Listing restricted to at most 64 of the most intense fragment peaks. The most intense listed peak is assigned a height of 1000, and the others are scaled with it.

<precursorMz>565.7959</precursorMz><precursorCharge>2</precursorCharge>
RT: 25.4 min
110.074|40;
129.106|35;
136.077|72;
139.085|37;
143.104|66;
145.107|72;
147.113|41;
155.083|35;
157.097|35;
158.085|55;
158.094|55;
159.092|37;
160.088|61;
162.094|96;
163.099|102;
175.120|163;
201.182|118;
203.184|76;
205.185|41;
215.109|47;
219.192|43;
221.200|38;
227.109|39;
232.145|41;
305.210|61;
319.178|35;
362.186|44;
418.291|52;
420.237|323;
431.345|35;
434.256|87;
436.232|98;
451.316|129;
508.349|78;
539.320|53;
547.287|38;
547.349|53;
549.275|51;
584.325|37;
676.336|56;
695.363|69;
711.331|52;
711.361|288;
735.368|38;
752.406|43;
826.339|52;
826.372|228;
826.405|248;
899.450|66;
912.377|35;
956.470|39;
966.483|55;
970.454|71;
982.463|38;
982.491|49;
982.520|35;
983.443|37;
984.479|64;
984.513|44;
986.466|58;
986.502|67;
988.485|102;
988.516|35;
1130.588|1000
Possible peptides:
- (+304.21)-DFQGFGR (fairly high)
Modifications: an iTRAQ 8-plex tag on the N-terminus
Error: -4.5 ppm
Backbone bonds with an ion: 4 of 6
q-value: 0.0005
Taxon: Felis catus
Stretches of unproven order: F2-Q3, G4-F5
Marked peaks:
158.094  y1-NH3
175.120  y1
232.145  y2
305.210  tag ion
362.186  y3-NH3
420.237  b1
436.232  y4
539.320  a2
695.363  b3
711.361  y6
735.368  b4-NH3
899.450  b5
956.470  b6
1130.588  parent

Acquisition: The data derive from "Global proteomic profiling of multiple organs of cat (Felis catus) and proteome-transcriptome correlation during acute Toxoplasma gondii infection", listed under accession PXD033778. The sample material stems from Felis catus. Sample details: time: 7 days post-infection. Cleavage enzyme: trypsin. Mass spectrometer: TripleTOF 5600.